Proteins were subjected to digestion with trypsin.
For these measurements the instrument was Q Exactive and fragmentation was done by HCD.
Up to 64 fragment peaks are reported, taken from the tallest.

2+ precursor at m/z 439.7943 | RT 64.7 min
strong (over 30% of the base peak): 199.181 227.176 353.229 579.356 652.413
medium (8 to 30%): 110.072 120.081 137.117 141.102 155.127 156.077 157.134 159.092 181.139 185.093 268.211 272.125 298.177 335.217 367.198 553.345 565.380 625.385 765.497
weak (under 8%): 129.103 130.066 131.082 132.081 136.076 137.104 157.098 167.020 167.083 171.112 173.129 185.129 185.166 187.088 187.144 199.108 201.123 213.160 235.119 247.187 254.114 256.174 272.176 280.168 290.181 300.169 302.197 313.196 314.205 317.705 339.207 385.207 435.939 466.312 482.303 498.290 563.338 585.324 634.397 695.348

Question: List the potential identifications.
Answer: {"LLVSLPTK[+8.0142]": "99%"}

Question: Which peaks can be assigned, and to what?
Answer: a2 (199.181), y6 (652.413), y3 (353.229), b2 (227.176), y7 (765.497), y1 (155.127), y5 (553.345), y1-H2O (137.117), internal SLP (298.177), y3-H2O (335.217), y4 (466.312), internal SL (201.123), internal PT (199.108), internal LV (213.160), internal SL-CO (173.129), internal SLP-H2O (280.168), y6-H2O (634.397), internal LV-CO (185.166), y2 (256.174), y6-H2O^2 (317.705), internal PT-CO (171.112)

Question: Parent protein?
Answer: Arf-GAP with Rho-GAP domain, ANK repeat and PH domain-containing protein 1 (ARAP1, Q96P48), residues 167 to 174.

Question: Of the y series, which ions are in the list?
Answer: y1, y2, y3, y4, y5, y6 and y7.

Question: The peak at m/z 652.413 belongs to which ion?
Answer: That's y6 at m/z 652.413, in other words the last 6 residues (VSLPTK), charge 1+.